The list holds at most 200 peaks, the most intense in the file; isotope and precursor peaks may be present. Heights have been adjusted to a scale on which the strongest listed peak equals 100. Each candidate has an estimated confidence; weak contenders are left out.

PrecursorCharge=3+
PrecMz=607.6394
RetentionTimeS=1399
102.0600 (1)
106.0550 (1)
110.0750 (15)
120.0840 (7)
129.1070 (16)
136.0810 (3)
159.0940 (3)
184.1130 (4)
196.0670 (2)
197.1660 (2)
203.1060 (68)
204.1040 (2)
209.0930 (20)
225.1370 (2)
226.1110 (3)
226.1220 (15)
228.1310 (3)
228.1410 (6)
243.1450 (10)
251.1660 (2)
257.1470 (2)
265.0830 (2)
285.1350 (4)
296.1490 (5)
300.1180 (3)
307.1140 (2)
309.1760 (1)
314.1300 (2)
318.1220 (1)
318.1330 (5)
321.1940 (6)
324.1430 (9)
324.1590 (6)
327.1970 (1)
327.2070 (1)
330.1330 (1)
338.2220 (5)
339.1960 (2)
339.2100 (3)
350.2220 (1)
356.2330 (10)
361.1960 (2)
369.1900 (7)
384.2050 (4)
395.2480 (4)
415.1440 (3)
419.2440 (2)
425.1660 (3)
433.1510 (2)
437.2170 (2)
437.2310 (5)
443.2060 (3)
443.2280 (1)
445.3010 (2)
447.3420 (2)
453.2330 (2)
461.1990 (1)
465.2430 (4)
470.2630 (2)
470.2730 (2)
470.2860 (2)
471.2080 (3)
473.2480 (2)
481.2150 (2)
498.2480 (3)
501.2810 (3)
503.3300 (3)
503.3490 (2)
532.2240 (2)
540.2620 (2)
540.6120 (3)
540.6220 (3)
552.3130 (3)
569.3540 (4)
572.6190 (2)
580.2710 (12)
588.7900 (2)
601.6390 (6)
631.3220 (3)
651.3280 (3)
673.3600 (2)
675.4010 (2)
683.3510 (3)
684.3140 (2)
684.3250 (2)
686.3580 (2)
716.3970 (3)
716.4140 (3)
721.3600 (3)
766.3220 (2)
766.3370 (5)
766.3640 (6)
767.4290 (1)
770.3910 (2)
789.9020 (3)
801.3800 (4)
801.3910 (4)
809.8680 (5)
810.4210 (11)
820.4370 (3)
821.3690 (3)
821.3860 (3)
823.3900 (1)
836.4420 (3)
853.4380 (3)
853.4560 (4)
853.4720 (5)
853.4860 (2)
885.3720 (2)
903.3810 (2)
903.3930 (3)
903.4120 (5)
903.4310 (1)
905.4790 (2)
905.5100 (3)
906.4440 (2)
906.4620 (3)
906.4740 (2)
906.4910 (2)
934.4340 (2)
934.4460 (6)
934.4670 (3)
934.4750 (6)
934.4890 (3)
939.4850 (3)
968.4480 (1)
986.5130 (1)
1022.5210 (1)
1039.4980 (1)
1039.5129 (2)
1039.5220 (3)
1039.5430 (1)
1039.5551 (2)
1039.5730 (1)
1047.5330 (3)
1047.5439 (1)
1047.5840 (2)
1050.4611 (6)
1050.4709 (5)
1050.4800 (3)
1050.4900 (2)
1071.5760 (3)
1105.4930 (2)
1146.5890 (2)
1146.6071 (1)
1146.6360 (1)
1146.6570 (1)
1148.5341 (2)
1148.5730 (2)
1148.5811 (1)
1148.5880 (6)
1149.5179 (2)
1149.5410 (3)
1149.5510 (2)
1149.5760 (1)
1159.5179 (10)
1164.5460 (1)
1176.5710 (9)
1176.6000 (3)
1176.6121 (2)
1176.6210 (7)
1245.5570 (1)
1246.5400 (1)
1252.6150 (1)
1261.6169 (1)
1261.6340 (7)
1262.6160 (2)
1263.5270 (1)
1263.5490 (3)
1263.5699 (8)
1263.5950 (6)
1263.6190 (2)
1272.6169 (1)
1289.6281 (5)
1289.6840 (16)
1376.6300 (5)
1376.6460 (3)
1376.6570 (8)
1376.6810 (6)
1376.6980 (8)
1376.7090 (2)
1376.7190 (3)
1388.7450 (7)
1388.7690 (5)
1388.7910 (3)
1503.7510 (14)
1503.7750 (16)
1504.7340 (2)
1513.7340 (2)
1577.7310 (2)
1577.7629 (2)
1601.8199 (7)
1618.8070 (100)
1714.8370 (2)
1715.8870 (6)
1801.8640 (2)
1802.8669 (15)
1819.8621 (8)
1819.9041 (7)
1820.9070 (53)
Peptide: NKLNVFHWHLVDDPS
Confidence: very strong, 99%
Mods: none; Molecular formula: C84H121N23O23; Theoretical neutral mass: 1819.9006 Da; Error: -2.3 ppm; Bonds covered: 13 of 14; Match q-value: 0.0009; Protein's organism: Homo sapiens; Order taken from the database: N1-K2
Peak assignments:
  110.0750 Imm-H
  120.0840 Imm-F
  159.0940 Imm-W
  203.1060 y(2)+
  225.1370 b(2)-H2O+
  226.1220 b(2)-NH3+
  243.1450 b(2)+
  300.1180 y(3)-H2O+
  318.1330 y(3)+
  327.2070 LNV internal
  330.1330 VDD internal
  338.2220 b(3)-H2O+
  339.2100 b(3)-NH3+
  350.2220 HLV internal
  356.2330 b(3)+
  384.2050 VFH internal
  415.1440 y(4)-H2O+
  433.1510 y(4)+
  437.2310 WHL internal
  470.2730 b(4)+
  498.2480 NVFH internal
  532.2240 y(5)+
  552.3130 b(5)-NH3+
  569.3540 b(5)+
  601.6390 precursor-H2O+++
  716.4140 b(6)+
  789.9020 y(13)++
  801.3910 b(13)-NH3++
  836.4420 b(7)-NH3+
  853.4720 b(7)+
  968.4480 y(8)+
  1022.5210 b(8)-NH3+
  1039.5551 b(8)+
  1105.4930 y(9)+
  1176.6000 b(9)+
  1289.6840 b(10)+
  1388.7690 b(11)+
  1503.7750 b(12)+
  1601.8199 b(13)-NH3+
  1618.8070 b(13)+
  1715.8870 b(14)+

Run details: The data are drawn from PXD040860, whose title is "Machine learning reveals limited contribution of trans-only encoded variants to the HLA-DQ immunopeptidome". Sample from Homo sapiens. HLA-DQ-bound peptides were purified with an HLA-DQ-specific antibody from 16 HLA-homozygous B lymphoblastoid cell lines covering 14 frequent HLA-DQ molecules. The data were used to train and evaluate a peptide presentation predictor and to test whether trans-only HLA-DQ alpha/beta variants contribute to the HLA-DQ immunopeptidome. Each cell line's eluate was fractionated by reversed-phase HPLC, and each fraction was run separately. Recorded for this sample: run type: fraction series; strain: IHW09084; material: HLA-homozygous B lymphoblastoid cells; medium: RPMI with 15% fetal bovine serum and sodium pyruvate; extract: HLA-DQ-bound peptides (SPVL3 antibody affinity eluate); fraction: RP-HPLC fraction 23. Digestion enzyme: none used. Acquisition was done on TripleTOF 5600.